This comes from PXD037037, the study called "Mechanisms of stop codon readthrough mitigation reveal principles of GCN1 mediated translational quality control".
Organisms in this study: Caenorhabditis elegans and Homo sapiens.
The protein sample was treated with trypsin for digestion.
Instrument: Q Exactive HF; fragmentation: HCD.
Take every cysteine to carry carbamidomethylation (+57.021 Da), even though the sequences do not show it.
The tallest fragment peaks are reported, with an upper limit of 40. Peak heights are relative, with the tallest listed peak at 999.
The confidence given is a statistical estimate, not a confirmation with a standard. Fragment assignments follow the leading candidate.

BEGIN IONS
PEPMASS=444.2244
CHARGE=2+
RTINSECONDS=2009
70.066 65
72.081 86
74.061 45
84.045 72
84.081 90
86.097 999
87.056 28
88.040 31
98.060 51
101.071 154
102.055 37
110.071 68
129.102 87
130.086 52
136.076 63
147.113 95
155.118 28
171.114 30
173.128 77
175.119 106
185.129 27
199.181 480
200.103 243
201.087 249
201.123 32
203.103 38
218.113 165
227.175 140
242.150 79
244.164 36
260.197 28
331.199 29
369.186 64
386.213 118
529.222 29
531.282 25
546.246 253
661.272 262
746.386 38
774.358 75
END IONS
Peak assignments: y1 175.12, y3 386.21, y4 546.25, y5 661.27, y6 774.36, b2 227.18, y3-NH3 369.19, y4-NH3 529.22, a2 199.18, immonium P 70.07, immonium L/I 86.10, immonium N 87.06, immonium D 88.04
Proposed sequence: LLDCPNR (confidence 99%)
Chemical formula: C36H62N12O12S
Precursor mass error: +1.3 ppm
Explained intensity: 57%
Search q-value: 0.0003
Organism: Caenorhabditis elegans
Precursor neutral mass: 886.434 Da
Residues the ladder does not order: P5-N6